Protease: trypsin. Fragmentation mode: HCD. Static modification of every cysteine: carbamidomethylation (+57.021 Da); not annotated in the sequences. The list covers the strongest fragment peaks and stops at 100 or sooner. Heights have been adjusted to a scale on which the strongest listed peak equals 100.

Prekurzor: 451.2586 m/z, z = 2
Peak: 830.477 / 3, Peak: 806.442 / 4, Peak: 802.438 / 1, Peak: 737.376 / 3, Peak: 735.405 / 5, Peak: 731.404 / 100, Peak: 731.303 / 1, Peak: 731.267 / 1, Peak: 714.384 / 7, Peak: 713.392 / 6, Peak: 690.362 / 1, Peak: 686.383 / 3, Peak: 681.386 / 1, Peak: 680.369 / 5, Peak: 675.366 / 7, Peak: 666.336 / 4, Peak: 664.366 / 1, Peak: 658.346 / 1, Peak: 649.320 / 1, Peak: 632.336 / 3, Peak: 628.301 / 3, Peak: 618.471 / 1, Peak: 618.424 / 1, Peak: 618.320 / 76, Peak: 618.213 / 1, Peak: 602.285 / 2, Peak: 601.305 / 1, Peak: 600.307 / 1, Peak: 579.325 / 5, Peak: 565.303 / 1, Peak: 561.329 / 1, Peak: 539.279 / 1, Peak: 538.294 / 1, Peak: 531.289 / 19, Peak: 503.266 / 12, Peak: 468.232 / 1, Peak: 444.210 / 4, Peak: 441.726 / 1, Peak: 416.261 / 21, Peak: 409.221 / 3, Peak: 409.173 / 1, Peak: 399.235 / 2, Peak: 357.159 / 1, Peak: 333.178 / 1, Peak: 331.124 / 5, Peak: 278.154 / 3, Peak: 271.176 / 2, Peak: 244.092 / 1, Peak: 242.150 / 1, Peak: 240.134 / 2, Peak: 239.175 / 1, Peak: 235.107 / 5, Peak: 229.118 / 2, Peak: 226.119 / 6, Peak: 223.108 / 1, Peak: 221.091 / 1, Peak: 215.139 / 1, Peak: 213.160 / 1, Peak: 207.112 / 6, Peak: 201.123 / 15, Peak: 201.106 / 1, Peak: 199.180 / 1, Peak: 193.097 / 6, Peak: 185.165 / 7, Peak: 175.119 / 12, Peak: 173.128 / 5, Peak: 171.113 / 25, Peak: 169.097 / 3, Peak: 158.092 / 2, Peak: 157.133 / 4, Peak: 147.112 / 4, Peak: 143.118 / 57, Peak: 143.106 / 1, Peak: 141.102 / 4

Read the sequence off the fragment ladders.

For precursor m/z 451.2586 and charge 2+: neutral mass 900.503 Da.

Take water plus a proton (19.018) as the start and read the y series from the C-terminus:
y1 175.119: +156.101 = R
y3 416.261: +241.142 = a gap that fits L/I + Q (order open)
y4 531.289: +115.028 = D
y5 618.320: +87.031 = S
y6 731.404: +113.084 = L/I
y7 830.477: +99.073 = V
From the last y ion to the whole peptide (MH+): 71.03 = A

These singly charged ions give only part of the sequence: AVLSD[gap 241.142]R. I and L are not distinguished.

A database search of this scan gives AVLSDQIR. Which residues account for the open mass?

241.142 = QI (calculated 241.143)
Its calculated mass is 900.503 Da, and the precursor gives 900.503.

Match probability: 0.99
Fragment ions: y6 731.40, y5 618.32, a2 143.12, b2 171.11, y3 416.26, y4 531.29, internal LS 201.12, y1 175.12, y6-NH3 714.38, internal VL-CO 185.17, y6-H2O 713.39, internal SDQ 331.12, internal LS-CO 173.13, internal LSDQ 444.21, y7 830.48, y2-NH3 271.18, y3-NH3 399.24, y1-NH3 158.09, internal VL 213.16, internal QI 242.15, internal DQ 244.09, y5-H2O 600.31